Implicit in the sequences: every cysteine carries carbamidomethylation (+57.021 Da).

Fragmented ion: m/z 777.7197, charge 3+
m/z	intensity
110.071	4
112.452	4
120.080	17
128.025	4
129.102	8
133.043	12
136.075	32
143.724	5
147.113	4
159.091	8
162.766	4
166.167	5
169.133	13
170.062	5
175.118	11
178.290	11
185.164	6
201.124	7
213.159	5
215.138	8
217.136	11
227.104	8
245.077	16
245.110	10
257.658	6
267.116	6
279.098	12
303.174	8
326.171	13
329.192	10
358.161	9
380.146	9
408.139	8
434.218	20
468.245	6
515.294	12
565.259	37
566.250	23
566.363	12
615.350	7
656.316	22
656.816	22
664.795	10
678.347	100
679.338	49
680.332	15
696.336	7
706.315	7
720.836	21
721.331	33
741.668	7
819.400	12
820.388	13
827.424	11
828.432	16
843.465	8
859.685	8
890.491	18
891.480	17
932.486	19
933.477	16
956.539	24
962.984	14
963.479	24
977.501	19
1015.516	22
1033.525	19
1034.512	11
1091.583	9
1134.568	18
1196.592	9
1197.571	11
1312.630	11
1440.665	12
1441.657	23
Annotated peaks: y5+ at 678.347 | y4+ at 565.259 | imm. Y at 136.075 | b12+ M+1 at 1441.657 | b11++ M+1 at 656.816 | b9-H2O+ at 1015.516 | b11++ at 656.316 | b12++ at 720.836 | y3+ at 434.218 | b9+ at 1033.525 | b8+ at 932.486 | y7+ at 890.491 | y9+ at 1134.568 | b7+ at 819.400 | b12+ at 1440.665 | y1+ at 175.118 | EDI internal at 358.161 | b10+ at 1196.592 | TYD internal at 380.146 | y2+ at 303.174 | YDE internal at 408.139 | PIHNED internal at 706.315 | imm. H at 110.071
Candidate sequences:
1) IPIHNEDITYDELVLMMQR picked at isotope +1 | probable
Mods: none
Formula: C102H164N26O32S2
Calculated mass: 2329.1446 Da
Bonds covered: 11 of 18
Source protein: Protein TFG (TFG, Q92734)
Species: Homo sapiens
Neutral mass: 2330.137 Da (M+1 peak)
Stretches of unproven order: I1-D7, L13-V14

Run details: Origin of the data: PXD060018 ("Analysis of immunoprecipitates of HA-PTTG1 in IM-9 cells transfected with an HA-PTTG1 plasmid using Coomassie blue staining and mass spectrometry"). Material from Homo sapiens was analysed. The sample: strain: IM-9; material: cells; genotype: overexpression of HA-PTTG1; treatment: anti-HA immunoprecipitation (bait HA-PTTG1); extract: anti-HA agarose immunoprecipitate, SDS-PAGE gel bands. Proteolysis was carried out with trypsin. The fragmentation method was HCD, and the measurements were made on LTQ Orbitrap.